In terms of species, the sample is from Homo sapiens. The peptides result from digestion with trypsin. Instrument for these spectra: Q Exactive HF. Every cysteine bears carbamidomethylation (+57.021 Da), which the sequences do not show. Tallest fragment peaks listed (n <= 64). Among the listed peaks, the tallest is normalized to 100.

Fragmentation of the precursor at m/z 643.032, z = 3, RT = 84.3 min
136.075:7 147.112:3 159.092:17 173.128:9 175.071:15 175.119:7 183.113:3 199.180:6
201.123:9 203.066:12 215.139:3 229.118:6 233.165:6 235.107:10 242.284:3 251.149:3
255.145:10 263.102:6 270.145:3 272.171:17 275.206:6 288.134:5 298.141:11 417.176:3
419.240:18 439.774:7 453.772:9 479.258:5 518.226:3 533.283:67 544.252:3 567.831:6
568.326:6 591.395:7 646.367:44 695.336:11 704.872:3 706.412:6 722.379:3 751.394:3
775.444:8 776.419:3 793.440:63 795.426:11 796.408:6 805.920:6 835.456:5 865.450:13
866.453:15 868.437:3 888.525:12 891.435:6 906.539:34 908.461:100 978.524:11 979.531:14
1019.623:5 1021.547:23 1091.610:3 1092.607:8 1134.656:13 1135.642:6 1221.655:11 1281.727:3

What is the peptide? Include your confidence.
VKHLIDSLIDFLNFPR (prob. 99%)

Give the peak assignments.
173.13: SL-28 internal, 175.07: DS-28 internal, 175.12: y1, 183.11: SL-18 internal, 201.12: SL internal, 203.07: DS internal, 229.12: ID internal, 235.11: DF-28 internal, 251.15: HL internal, 255.15: y2-17, 263.10: DF internal, 272.17: y2, 419.24: y3, 453.77: b8(2+), 479.26: HLID internal, 533.28: y4, 567.83: b10(2+), 591.40: b5, 646.37: y5, 706.41: b6, 775.44: b7-18, 776.42: b7-17, 793.44: y6, 888.53: b8-18, 891.44: y7-17, 906.54: b8, 908.46: y7, 1019.62: b9, 1021.55: y8, 1134.66: b10, 1221.66: y10, 1281.73: b11

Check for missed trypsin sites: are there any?
Cleavage did not occur after K2; the total is 1.

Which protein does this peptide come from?
Apolipoprotein B-100 (APOB, P04114), residues 4186 to 4201.